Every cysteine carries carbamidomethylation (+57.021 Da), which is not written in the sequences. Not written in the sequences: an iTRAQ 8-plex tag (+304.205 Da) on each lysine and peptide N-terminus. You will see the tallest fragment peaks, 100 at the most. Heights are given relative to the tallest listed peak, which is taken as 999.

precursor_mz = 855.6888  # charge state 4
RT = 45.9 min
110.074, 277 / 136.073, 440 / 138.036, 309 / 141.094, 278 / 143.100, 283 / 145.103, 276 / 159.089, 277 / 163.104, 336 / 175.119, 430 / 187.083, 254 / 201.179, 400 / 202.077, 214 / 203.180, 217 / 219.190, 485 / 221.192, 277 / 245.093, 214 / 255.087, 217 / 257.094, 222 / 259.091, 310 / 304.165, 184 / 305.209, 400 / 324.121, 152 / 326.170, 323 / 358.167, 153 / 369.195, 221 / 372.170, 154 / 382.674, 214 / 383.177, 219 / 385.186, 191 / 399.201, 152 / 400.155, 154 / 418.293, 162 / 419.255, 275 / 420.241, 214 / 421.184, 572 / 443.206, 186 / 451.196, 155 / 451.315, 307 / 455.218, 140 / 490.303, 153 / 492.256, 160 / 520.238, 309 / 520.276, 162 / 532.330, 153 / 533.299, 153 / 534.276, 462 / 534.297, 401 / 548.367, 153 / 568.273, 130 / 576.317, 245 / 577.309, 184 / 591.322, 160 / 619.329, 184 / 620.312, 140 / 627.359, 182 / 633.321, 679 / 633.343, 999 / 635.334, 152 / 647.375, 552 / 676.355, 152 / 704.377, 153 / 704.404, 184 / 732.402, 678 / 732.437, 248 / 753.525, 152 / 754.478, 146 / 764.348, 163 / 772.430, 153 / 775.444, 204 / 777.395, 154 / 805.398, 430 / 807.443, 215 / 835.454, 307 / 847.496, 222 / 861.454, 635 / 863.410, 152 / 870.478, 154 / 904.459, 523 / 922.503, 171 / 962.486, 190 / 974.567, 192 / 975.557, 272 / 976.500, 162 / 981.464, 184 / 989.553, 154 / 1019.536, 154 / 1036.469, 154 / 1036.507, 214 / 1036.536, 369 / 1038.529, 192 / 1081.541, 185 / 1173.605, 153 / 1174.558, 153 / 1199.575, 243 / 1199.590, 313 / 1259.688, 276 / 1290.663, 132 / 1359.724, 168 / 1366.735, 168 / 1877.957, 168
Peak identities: y1 175.119, y5 576.317, y6 633.321, y7 732.402, y8 861.454, y18 1877.957, b1 419.255, b2 534.276, b3 647.375, b4 704.377, b7 1036.507, b8 1199.575, b6-18 904.459, int(PGHE) 421.184, imm H 110.074
Best match: NDLGMSNYPM[Oxidation]VPGHEVVGEVLEVGSNVTR [0.85]
Modified residues: oxidation on M10 | Molecular formula: C139[13C]7H235N40[15N]O49S2 | Monoisotopic mass: 3418.6804 Da | Precursor mass error: +13.4 ppm | Share of listed intensity explained: 24% | Bond coverage: 12 of 28 | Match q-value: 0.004 | Precursor neutral mass: 3418.726 Da | Stretches of unproven order: M5-N7, P9-V11, P12-L21, S25-T28

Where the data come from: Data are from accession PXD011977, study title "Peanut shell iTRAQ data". Species sampled: Arachis hypogaea. The digestion used trypsin. The instrument was TripleTOF 5600.